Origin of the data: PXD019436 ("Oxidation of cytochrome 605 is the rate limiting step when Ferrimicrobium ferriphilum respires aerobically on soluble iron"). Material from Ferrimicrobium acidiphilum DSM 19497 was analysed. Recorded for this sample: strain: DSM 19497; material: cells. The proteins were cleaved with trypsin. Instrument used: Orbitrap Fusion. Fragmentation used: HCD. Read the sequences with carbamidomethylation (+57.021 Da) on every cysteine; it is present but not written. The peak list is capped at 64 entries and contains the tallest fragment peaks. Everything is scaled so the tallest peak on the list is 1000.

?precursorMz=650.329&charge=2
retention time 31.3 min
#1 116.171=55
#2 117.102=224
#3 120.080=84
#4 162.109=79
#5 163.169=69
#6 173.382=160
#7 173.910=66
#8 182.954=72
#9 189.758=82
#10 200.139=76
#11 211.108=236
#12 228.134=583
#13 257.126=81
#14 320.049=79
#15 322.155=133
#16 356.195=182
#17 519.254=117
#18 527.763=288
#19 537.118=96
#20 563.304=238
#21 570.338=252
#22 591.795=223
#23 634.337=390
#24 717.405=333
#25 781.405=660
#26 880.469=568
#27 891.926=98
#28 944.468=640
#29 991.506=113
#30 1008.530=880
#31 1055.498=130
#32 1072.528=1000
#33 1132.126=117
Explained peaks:
m/z 322.155: y2 +M(ox)R
m/z 563.304: y4 +QL
m/z 634.337: y5 +A
m/z 781.405: y6 +F
m/z 944.468: y7 +Y
m/z 1072.528: y8 +Q
m/z 228.134: b2 +VQ
m/z 356.195: b3 +Q
m/z 519.254: b4 +Y
m/z 570.338: y5-CH4SO
m/z 717.405: y6-CH4SO
m/z 880.469: y7-CH4SO
m/z 1008.530: y8-CH4SO
m/z 1055.498: y8-NH3
m/z 211.108: b2-NH3
m/z 200.139: a2
m/z 257.126: internal QQ
m/z 120.080: imm. F
Possible peptides:
* VQQYFAQLM(ox)R [99%]
PTMs: oxidation on M9; Formula: C58H90N16O16S; Calculated mass: 1298.6441 Da; Explained intensity: 78%; Bonds covered: 6 of 9; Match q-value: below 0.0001; Protein match: Branched-chain-amino-acid aminotransferase (ilvE1, A0A0D8FYM5); Taxon: Ferrimicrobium acidiphilum; Neutral mass: 1298.643 Da